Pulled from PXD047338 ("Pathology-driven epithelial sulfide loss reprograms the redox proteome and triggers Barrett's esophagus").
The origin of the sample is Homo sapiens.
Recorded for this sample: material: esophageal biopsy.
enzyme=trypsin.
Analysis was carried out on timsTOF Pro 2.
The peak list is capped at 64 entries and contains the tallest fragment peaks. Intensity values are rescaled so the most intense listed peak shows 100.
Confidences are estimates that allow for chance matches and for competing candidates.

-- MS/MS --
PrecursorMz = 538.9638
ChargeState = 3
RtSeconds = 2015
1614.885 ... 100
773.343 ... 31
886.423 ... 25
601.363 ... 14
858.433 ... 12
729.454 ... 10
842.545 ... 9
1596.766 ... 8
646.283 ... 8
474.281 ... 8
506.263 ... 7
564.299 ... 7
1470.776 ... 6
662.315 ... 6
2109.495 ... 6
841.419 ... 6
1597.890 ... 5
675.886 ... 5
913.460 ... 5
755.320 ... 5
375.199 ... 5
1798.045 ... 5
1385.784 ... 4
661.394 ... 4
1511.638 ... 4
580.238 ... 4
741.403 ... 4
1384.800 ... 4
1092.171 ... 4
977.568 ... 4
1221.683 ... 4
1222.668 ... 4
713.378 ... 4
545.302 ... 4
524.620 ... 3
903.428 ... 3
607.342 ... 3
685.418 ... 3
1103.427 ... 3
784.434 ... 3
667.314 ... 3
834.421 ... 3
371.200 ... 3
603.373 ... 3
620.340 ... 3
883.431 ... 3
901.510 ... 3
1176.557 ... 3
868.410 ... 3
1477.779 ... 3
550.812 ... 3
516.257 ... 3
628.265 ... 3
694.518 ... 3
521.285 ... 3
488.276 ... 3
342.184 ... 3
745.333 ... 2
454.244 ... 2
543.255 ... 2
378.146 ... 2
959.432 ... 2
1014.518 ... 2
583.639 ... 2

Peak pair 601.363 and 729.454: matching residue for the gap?
A difference of 128.091 is observed; it matches lysine (K), residue mass 128.095.

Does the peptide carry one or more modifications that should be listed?
None to report.

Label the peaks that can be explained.
- y3 +NNK, 375.199
- y4 +L, 488.276
- y5 +L, 601.363
- y6 +K, 729.454
- y7 +I, 842.545
- y11, 1384.800
- b6, 773.343
- b7 +I, 886.423
- b8 +K, 1014.518
- b9^2 +L, 564.299
- b5-NH3, 628.265
- b6-H2O, 755.320
- b7-H2O, 868.410
- b10-H2O, 1222.668
- a7, 858.433
- precursor, 1614.885

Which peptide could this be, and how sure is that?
{"TEEREQIKLLNNK": 0.99}